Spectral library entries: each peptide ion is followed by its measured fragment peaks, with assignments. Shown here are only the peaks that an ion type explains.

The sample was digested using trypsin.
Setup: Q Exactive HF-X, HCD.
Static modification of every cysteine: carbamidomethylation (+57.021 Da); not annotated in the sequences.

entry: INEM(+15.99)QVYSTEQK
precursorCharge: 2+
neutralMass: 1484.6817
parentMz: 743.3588
mz_values: [129.104, 130.088, 136.077, 147.115, 200.143, 211.111, 228.137, 231.102, 244.097, 257.165, 258.149, 275.176, 276.106, 277.090, 340.156, 357.184, 386.211, 391.135, 404.221, 486.210, 504.221, 505.271, 519.197, 592.303, 629.789, 632.282, 686.820, 711.363, 731.347, 734.846, 755.369, 854.436, 894.412, 965.469, 982.493, 1065.533, 1129.533, 1194.583, 1258.578]
intensity_values: [284, 161, 79, 367, 128, 136, 525, 379, 147, 74, 125, 225, 77, 94, 107, 216, 86, 126, 72, 103, 136, 228, 84, 509, 78, 104, 78, 125, 92, 73, 999, 393, 72, 120, 355, 114, 177, 75, 209]
ion: ["y1-H2O", "y1-NH3", "Imm-Y", "y1", "a2", "b2-NH3", "b2", "TE internal", "NE internal", "y2-H2O", "y2-NH3", "y2", "M(+15.99)Q internal", "EM(+15.99) internal", "b3-NH3", "b3", "y3-H2O", "NEM(+15.99) internal", "y3", "b4-H2O", "b4", "y4", "NEM(+15.99)Q internal", "y5", "y10++", "b5", "y11++", "p-CH4SO++", "b6", "p-NH3++", "y6", "y7", "b7", "y8-NH3", "y8", "y9-CH4SO", "y9", "y10-CH4SO", "y10"]
Reliability: confident

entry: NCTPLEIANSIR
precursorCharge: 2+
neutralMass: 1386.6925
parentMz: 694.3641
mz_values: [102.057, 175.122, 247.090, 258.058, 275.085, 340.192, 376.134, 489.284, 506.800, 548.319, 557.320, 560.323, 673.415, 802.453, 915.535, 1012.592, 1113.640]
intensity_values: [66, 61, 45, 113, 619, 49, 130, 63, 117, 110, 43, 142, 146, 170, 84, 999, 222]
ion: ["Imm-E", "y1", "a2", "b2-NH3", "b2", "PLE internal", "b3", "y4", "y9++", "y10-H2O++", "y10++", "y5", "y6", "y7", "y8", "y9", "y10"]
Reliability: confident

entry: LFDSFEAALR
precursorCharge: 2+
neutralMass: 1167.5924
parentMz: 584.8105
mz_values: [120.083, 158.095, 175.122, 203.069, 207.115, 217.101, 233.168, 235.111, 261.163, 263.106, 271.181, 277.122, 288.207, 332.128, 342.215, 350.140, 359.245, 364.153, 376.192, 430.283, 445.215, 463.225, 559.327, 706.398, 793.431, 890.449, 908.459, 1037.521, 1055.530]
intensity_values: [663, 14, 101, 26, 15, 15, 809, 51, 200, 65, 18, 16, 35, 42, 22, 41, 51, 12, 84, 187, 15, 22, 218, 196, 407, 62, 999, 24, 219]
ion: ["Imm-F", "y1-NH3", "y1", "DS internal", "SF-CO internal", "SF-H2O internal", "a2", "SF internal", "b2", "FD internal", "y2-NH3", "FE internal", "y2", "FDS-H2O internal", "y3-NH3", "FDS internal", "y3", "SFE internal", "b3", "y4", "b4-H2O", "b4", "y5", "y6", "y7", "y8-H2O", "y8", "y9-H2O", "y9"]
Reliability: confident

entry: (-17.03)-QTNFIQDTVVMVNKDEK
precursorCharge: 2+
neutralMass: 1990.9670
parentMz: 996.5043
mz_values: [120.083, 129.104, 130.088, 147.115, 258.149, 276.160, 309.124, 327.134, 357.180, 391.187, 446.210, 474.205, 519.286, 559.296, 587.290, 633.328, 694.856, 703.363, 715.351, 732.399, 759.904, 833.442, 863.442, 931.430, 962.509, 987.506, 987.990, 1012.487, 1061.581, 1129.568, 1162.630, 1260.637, 1277.657, 1387.705, 1388.698, 1405.718, 1518.809, 1716.850]
intensity_values: [175, 82, 52, 100, 129, 172, 102, 638, 43, 113, 702, 999, 93, 150, 415, 329, 60, 88, 54, 203, 68, 55, 367, 103, 341, 69, 101, 166, 131, 73, 209, 74, 273, 55, 218, 330, 67, 51]
ion: ["Imm-F", "y1-H2O", "y1-NH3", "y1", "y2-H2O", "y2", "b3-H2O", "b3", "IQD internal", "y3", "a4", "b4", "y4", "a5", "b5", "y5", "y12-NH3++", "y12++", "b6", "y6", "y13++", "y14++", "y7", "b8", "y8", "p-H2O++", "p-NH3++", "b9-H2O", "y9", "b10", "y10", "y11-NH3", "y11", "y12-H2O", "y12-NH3", "y12", "y13", "b15"]
Reliability: confident